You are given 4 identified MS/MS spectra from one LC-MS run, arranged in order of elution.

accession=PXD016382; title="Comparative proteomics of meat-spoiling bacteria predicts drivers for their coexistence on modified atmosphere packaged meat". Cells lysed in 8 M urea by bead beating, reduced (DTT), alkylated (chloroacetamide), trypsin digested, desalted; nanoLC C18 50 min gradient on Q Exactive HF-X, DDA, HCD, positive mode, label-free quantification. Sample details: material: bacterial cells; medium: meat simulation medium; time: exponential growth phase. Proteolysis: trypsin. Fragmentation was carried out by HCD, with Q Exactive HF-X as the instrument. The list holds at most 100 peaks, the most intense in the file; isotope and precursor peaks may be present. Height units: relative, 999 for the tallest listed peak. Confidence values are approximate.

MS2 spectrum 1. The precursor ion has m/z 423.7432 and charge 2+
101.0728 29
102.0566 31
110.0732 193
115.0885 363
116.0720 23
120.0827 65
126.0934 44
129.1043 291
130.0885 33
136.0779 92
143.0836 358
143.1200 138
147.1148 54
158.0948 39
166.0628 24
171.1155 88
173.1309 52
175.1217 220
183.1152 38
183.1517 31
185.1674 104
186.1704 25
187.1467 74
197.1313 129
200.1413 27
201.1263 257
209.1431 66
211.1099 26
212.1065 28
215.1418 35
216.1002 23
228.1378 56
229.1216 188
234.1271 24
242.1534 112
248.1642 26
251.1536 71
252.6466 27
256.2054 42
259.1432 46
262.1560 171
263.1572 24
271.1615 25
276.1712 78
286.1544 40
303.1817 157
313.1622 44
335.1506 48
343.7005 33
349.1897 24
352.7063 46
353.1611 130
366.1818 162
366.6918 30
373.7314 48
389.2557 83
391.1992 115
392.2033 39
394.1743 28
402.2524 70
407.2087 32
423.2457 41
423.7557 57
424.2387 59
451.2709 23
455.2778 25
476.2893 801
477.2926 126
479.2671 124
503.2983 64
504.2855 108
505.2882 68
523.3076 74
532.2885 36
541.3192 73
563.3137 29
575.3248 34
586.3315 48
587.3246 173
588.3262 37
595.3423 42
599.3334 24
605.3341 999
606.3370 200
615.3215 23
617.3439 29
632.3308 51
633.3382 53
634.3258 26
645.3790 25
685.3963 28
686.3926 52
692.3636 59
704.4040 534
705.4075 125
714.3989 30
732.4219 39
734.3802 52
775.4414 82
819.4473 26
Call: AAVESLTR (confidence 0.99)
Labelled peaks: y5 at 605.3341, y4 at 476.2893, y6 at 704.4040, a2 at 115.0885, b2 at 143.0836, internal-SL at 201.1263, y1 at 175.1217, y5 13C at 606.3370, internal-VE at 229.1216, y5-H2O at 587.3246, internal-AV-CO at 143.1200, internal-LT-H2O at 197.1313, y4 13C at 477.2926, y6 13C at 705.4075, b3 at 242.1534, internal-AV at 171.1155, y3 at 389.2557, y7 at 775.4414, y2 at 276.1712, internal-LT-CO at 187.1467, internal-SL-CO at 173.1309, y6-H2O at 686.3926, y2-NH3 at 259.1432, y6^2 at 352.7063, y1-NH3 at 158.0948, internal-SL-H2O at 183.1152, y5-H2O 13C at 588.3262, internal-LT at 215.1418, y6-H2O^2 at 343.7005, Imm-E at 102.0566, internal-VE-H2O at 211.1099

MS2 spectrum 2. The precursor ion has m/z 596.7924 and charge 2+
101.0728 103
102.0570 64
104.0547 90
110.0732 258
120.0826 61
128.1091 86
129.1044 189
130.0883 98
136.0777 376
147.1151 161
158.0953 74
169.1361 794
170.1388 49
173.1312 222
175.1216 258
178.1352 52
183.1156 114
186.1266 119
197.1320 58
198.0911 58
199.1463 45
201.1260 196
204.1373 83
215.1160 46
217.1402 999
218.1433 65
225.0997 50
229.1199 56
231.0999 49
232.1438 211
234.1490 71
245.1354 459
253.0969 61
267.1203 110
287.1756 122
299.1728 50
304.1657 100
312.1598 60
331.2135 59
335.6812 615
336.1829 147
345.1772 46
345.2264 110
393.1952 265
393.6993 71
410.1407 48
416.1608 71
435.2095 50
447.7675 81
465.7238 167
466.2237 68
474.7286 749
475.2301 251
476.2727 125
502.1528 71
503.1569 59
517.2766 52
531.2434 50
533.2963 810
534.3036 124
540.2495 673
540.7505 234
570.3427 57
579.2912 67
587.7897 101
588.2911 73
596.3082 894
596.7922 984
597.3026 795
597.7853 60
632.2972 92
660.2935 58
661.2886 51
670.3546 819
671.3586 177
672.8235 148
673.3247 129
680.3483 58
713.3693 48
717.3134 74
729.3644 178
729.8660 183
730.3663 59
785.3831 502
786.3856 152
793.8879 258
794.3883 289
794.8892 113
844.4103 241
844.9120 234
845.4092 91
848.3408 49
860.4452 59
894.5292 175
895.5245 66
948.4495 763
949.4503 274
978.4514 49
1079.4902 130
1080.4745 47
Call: LMYDHGMIGR (confidence 0.99)
Labelled peaks: a2 at 217.1402, precursor^2 at 596.7922, y6 at 670.3546, y5 at 533.2963, y8 at 948.4495, y8^2 at 474.7286, y9^2 at 540.2495, y6^2 at 335.6812, y7 at 785.3831, b2 at 245.1354, Imm-Y at 136.0777, y8 13C at 949.4503, y7^2 at 393.1952, y1 at 175.1216, Imm-H at 110.0732, y8^2 13C at 475.2301, y9^2 13C at 540.7505, y2 at 232.1438, y6 13C at 671.3586, y8-H2O^2 at 465.7238, y7 13C at 786.3856, y6^2 13C at 336.1829, y9 at 1079.4902, y4 at 476.2727, y5 13C at 534.3036, y3 at 345.2264, precursor-H2O^2 at 587.7897, a5 at 632.2972, Imm-M at 104.0547, y1-NH3 at 158.0953, b6 at 717.3134, precursor-H2O^2 13C at 588.2911, y7^2 13C at 393.6993, internal-YDH at 416.1608, y8-H2O^2 13C at 466.2237, a2 13C at 218.1433, internal-DH at 253.0969, b5 at 660.2935, internal-DH-CO at 225.0997, y9-H2O^2 at 531.2434, internal-MYD at 410.1407, y2-NH3 at 215.1160

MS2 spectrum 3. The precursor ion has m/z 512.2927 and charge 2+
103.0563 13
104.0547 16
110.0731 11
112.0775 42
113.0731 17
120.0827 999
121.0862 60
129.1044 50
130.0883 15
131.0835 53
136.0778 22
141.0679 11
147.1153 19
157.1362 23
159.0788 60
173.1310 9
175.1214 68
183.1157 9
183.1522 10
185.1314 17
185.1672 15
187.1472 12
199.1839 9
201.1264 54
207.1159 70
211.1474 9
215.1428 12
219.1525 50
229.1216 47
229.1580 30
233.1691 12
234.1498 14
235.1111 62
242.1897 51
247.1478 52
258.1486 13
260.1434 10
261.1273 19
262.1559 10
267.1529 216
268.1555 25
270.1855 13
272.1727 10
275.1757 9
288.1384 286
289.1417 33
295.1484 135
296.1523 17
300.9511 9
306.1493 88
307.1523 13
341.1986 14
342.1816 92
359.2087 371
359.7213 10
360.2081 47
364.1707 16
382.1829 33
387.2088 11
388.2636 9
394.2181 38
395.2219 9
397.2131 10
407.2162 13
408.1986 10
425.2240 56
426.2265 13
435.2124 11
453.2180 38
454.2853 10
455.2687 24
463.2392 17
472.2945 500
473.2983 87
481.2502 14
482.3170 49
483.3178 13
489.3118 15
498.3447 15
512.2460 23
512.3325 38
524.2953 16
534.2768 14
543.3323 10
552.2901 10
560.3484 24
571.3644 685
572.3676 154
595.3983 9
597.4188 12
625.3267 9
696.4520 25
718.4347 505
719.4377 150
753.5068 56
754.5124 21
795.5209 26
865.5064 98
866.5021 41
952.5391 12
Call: ASFFVLPSR (confidence 0.99)
Labelled peaks: Imm-F at 120.0827, y5 at 571.3644, y6 at 718.4347, y4 at 472.2945, y3 at 359.2087, b3-H2O at 288.1384, internal-FF-CO at 267.1529, y5 13C at 572.3676, y6 13C at 719.4377, internal-FF at 295.1484, y7 at 865.5064, y3-NH3 at 342.1816, b3 at 306.1493, y4 13C at 473.2983, internal-SF-CO at 207.1159, y1 at 175.1214, internal-SF at 235.1111, Imm-F 13C at 121.0862, b2 at 159.0788, a4 at 425.2240, a2 at 131.0835, internal-FV at 247.1478, internal-FV-CO at 219.1525, y7 13C at 866.5021, b4 at 453.2180, internal-FFV at 394.2181, b3-H2O 13C at 289.1417, internal-SFF at 382.1829, internal-FF-CO 13C at 268.1555, y4-NH3 at 455.2687, internal-FF 13C at 296.1523, internal-SFF-H2O at 364.1707, a5 at 524.2953, b5-H2O at 534.2768, y3-H2O at 341.1986, internal-SFFV at 481.2502, b3 13C at 307.1523, a4 13C at 426.2265, y8 at 952.5391, b2-H2O at 141.0679, b4-H2O at 435.2124, y2 at 262.1559, b5 at 552.2901, y6^2 at 359.7213, y4-H2O at 454.2853, internal-LP-CO at 183.1522, internal-FFV 13C at 395.2219, internal-LP at 211.1474

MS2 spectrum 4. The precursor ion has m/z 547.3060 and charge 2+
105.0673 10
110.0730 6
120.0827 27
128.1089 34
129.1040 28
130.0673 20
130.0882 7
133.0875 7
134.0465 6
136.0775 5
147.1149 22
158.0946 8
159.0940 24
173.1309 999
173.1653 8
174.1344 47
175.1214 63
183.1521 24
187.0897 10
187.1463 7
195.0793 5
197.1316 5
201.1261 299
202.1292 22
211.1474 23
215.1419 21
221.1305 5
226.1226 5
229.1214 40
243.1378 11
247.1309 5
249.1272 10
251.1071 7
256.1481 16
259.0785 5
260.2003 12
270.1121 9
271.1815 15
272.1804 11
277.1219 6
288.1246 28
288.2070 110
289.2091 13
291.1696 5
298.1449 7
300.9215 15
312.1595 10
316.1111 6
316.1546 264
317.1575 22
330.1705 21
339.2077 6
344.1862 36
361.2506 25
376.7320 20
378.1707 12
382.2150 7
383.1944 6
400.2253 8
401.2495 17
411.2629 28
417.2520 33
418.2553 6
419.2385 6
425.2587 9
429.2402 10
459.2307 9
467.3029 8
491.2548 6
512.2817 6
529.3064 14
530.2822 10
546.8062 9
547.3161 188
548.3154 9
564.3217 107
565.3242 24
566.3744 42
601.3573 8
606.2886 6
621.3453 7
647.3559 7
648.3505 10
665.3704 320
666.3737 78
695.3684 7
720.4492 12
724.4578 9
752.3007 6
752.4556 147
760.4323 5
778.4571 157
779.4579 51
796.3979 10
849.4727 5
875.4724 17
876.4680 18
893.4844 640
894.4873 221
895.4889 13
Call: SIDITFEIR (confidence 0.99)
Labelled peaks: a2 at 173.1309, y7 at 893.4844, y5 at 665.3704, b2 at 201.1261, b3 at 316.1546, y7 13C at 894.4873, y6 at 778.4571, y2 at 288.2070, y4 at 564.3217, y5 13C at 666.3737, y1 at 175.1214, y6 13C at 779.4579, a2 13C at 174.1344, internal-ID at 229.1214, y3 at 417.2520, Imm-F at 120.0827, y4 13C at 565.3242, b3 13C at 317.1575, b2 13C at 202.1292, internal-DIT at 330.1705, internal-IT at 215.1419, y7-H2O 13C at 876.4680, y7-H2O at 875.4724, y2-NH3 at 271.1815, y7 13C2 at 895.4889, y2 13C at 289.2091, internal-TFE at 378.1707, internal-EI at 243.1378, internal-DIT-H2O at 312.1595, b4 at 429.2402, y5-NH3 at 648.3505, internal-TF at 249.1272, y3-NH3 at 400.2253, y1-NH3 at 158.0946, y5-H2O at 647.3559, internal-IT-CO at 187.1463, b3-H2O at 298.1449, internal-FE at 277.1219, b5-H2O at 512.2817, internal-ITFE at 491.2548, y3 13C at 418.2553, internal-IT-H2O at 197.1316, internal-TF-CO at 221.1305